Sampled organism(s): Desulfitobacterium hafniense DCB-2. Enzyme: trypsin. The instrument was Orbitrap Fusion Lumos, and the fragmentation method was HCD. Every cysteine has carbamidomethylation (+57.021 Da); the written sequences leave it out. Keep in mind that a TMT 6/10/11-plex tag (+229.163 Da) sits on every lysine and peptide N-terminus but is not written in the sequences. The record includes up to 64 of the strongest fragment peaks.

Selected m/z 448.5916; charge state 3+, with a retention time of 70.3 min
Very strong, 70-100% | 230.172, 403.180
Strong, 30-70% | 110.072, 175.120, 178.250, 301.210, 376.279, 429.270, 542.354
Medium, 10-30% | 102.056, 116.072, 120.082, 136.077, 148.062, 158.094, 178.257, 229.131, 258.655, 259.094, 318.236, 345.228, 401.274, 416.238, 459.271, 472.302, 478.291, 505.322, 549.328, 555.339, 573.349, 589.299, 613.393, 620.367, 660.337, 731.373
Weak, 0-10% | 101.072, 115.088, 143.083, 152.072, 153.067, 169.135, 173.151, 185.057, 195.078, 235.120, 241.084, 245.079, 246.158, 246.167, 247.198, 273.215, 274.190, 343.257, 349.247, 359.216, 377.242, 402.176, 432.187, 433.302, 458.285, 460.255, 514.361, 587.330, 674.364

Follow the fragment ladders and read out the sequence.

Precursor m/z 448.5916, charge 3+, neutral mass 1342.753 Da.

y series, read from the C-terminus, beginning at water plus a proton (19.018):
y1 175.120: +156.102 = R
y2 246.158: +71.038 = A
y3 345.228: +99.070 = V
y4 460.255: +115.027 = D
y5 589.299: +129.044 = E
y6 660.337: +71.038 = A
y7 731.373: +71.036 = A
What is left from the last y ion to MH+: 612.39 = a gap that this step does not resolve

b series | from N-terminus | start H+ (1.007):
b1 301.210: +300.203 = A with the terminal +229.16
b2 429.270: +128.060 = Q
b3 542.354: +113.084 = L/I
b4 613.393: +71.039 = A

This spectrum was matched to AQLAAAEDVAR, which has a computed mass of 1342.741 Da. The ladders do not distinguish L from I.

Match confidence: 0.99
Interpreted peaks: y(1) +R 175.120, y(2) +A 246.158, y(3) +V 345.228, y(4) +D 460.255, y(5) +E 589.299, y(6) +A 660.337, y(7) +A 731.373, b(1) +A 301.210, b(2) +Q 429.270, b(3) +L 542.354, b(4) +A 613.393, y(1)-NH3 158.094, y(2)-NH3 229.131, a(1) 273.215, a(2) 401.274, a(3) 514.361, immonium Q 101.072, immonium E 102.056, cleaved tag 230.172